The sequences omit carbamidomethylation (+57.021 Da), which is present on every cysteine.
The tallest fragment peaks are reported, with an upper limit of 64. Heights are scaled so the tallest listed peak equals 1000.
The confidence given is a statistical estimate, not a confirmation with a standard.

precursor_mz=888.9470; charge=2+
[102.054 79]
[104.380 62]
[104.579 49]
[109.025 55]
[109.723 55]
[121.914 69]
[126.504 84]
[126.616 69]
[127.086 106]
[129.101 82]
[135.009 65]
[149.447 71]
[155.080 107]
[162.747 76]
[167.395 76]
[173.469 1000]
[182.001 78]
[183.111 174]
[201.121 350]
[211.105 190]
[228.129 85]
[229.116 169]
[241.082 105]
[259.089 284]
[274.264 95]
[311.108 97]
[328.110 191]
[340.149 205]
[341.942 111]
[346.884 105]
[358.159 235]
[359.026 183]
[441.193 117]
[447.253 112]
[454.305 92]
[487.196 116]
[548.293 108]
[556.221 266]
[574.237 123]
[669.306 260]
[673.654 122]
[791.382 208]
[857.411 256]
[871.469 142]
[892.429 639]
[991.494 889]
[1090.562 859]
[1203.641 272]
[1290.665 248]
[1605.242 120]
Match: EVEESIVVTNETQTAK (99%)
Modifications: none; Formula: C74H125N19O31; Precursor mass error: +0.3 ppm; Matched intensity: 60%; Bonds covered: 10 of 15; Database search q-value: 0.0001; Organism: Labeo rohita; Observed mass: 1775.879 Da
Peak annotations: {"102.05": "a1+", "129.10": "y1-H2O+", "201.12": "a2+", "211.11": "b2-H2O+", "229.12": "b2+", "241.08": "internal-EE-H2O", "259.09": "internal-EE", "340.15": "b3-H2O+", "358.16": "b3+", "447.25": "y4+", "487.20": "b4+", "548.29": "y5+", "556.22": "b5-H2O+", "574.24": "b5+", "669.31": "b6-H2O+", "791.38": "y7+", "892.43": "y8+", "991.49": "y9+", "1090.56": "y10+", "1203.64": "y11+", "1290.67": "y12+"}

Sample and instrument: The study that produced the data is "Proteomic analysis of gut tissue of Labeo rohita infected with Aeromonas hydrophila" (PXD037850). Origin (species): Labeo rohita. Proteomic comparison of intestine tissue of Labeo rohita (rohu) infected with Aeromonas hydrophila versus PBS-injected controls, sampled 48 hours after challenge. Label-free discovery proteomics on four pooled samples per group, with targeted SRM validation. Sample details: material: intestine tissue; treatment: vehicle (PBS injection); time: 48 hours post infection. The digest was prepared with trypsin. Run on Orbitrap Fusion, fragmented with HCD.